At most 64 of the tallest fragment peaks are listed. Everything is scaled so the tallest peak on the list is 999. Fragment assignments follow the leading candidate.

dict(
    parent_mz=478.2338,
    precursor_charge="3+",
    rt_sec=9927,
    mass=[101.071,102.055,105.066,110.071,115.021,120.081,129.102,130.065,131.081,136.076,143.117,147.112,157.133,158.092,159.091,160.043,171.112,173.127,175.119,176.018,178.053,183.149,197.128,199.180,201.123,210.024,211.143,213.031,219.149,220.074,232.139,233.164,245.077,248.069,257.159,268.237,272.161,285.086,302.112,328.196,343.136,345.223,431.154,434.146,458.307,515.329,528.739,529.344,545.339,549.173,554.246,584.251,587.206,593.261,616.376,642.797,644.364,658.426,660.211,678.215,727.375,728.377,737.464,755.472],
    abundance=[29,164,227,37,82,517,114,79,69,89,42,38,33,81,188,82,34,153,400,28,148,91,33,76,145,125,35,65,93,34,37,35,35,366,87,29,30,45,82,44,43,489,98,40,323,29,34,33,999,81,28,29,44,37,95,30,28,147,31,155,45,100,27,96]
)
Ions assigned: {"175.12": "y1", "345.22": "y3", "458.31": "y4", "545.34": "y5", "658.43": "y6", "755.47": "y7", "248.07": "b2", "434.15": "b3", "549.17": "b4", "678.22": "b5", "158.09": "y1-NH3", "257.16": "y2-NH3", "328.20": "y3-NH3", "737.46": "y7-H2O", "660.21": "b5-H2O", "220.07": "a2", "143.12": "internal AV-CO", "171.11": "internal AV", "173.13": "internal LS-CO", "183.15": "internal PL-CO", "201.12": "internal LS", "211.14": "internal PL", "245.08": "internal DE", "272.16": "internal SIA", "302.11": "internal WD", "431.15": "internal WDE", "102.06": "E immonium", "159.09": "W immonium"}
Rank 1: SC[+57.0215]WDEPLSIAVR
Conf.: almost certain, 99%
Calculated mass: 1431.6816 Da
Cleavages seen: 9 of 11
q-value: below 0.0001
Observed mass: 1431.680 Da

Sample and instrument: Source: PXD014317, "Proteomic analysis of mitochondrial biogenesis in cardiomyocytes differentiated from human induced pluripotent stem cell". Organisms in this study: Homo sapiens and Mus musculus. Sample details: material: heart; time: adult (90 days); extract: mitochondria-enriched protein extract. Digested with trypsin. These spectra were measured on Q Exactive.